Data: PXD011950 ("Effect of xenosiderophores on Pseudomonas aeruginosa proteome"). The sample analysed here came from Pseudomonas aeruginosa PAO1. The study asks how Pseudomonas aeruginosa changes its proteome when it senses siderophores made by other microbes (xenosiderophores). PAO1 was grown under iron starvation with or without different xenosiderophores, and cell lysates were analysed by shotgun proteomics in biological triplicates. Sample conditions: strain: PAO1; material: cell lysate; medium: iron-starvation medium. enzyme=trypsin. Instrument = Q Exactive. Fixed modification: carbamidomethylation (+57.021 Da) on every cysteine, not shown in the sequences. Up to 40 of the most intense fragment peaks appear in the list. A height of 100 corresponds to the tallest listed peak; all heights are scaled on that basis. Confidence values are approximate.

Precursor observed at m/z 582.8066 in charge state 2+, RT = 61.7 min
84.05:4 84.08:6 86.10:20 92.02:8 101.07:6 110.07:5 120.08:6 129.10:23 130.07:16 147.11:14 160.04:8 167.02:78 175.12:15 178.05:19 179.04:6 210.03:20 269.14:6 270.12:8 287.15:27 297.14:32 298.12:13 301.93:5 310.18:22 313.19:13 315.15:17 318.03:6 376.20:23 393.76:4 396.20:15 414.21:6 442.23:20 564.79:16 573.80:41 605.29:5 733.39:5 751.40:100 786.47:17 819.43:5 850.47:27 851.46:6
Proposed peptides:
- QWVPSKEYK [99%]
PTMs: none | Molecular formula: C55H81N13O15 | Calculated monoisotopic mass: 1163.5975 Da | Error: +1.0 ppm | Matched intensity: 61% | Protein's organism: Pseudomonas aeruginosa | Measured neutral mass: 1163.599 Da | Stretches of unproven order: Q1-W2, P4-E7
Labelled peaks:
84.05 4 imm E-18
84.08 6 imm K-17
86.10 20 unknown
92.02 8 unknown
101.07 6 a1
110.07 5 unknown
120.08 6 unknown
129.10 23 y1-18
130.07 16 unknown
147.11 14 y1
160.04 8 unknown
167.02 78 unknown
175.12 15 unknown
178.05 19 unknown
179.04 6 unknown
210.03 20 unknown
269.14 6 unknown
270.12 8 unknown
287.15 27 a2
297.14 32 b2-18
298.12 13 b2-17
301.93 5 unknown
310.18 22 y2
313.19 13 PSK internal
315.15 17 b2
318.03 6 unknown
376.20 23 y6^2
393.76 4 unknown
396.20 15 b3-18
414.21 6 b3
442.23 20 PSKE internal
564.79 16 unknown
573.80 41 parent-18^2
605.29 5 PSKEY internal
733.39 5 y6-18
751.40 100 y6
786.47 17 unknown
819.43 5 unknown
850.47 27 y7
851.46 6 unknown